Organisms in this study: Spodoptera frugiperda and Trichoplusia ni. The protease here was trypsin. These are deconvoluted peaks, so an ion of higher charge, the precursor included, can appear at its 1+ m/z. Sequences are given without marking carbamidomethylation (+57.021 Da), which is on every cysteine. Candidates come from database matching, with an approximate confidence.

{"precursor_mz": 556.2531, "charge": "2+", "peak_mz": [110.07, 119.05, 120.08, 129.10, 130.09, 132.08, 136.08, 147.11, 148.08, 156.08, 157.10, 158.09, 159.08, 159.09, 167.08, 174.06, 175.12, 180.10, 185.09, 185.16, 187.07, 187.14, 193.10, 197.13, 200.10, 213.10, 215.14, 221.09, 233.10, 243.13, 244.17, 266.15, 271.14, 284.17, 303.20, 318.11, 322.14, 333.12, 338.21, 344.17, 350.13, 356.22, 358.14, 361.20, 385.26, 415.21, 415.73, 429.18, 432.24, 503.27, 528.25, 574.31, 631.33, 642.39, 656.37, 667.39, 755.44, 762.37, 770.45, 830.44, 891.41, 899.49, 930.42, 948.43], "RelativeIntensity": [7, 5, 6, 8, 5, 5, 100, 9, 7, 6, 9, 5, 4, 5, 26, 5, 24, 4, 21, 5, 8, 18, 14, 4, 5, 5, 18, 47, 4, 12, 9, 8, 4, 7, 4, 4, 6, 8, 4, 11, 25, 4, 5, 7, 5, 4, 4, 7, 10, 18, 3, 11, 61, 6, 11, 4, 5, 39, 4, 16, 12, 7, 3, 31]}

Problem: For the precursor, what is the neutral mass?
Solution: The value is 1110.492 Da, the product of (m/z − 1.00728) and 2.

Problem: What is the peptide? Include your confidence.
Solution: YGEMGAAAWR
ID confidence: very strong
Close rivals: none close

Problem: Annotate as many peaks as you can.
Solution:
136.08 imm(Y)
158.09 y1-NH3
159.08 GE-CO internal
159.09 imm(W)
175.12 y1
187.07 GE internal
193.10 a2
200.10 GAA internal
221.09 b2
271.14 GAAA internal
318.11 GEM internal
322.14 a3
344.17 y2-NH3
350.13 b3
361.20 y2
415.21 y3-NH3
432.24 y3
503.27 y4
574.31 y5
631.33 y6
762.37 y7
891.41 y8
930.42 y9-H2O
948.43 y9

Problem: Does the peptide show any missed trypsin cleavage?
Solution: None.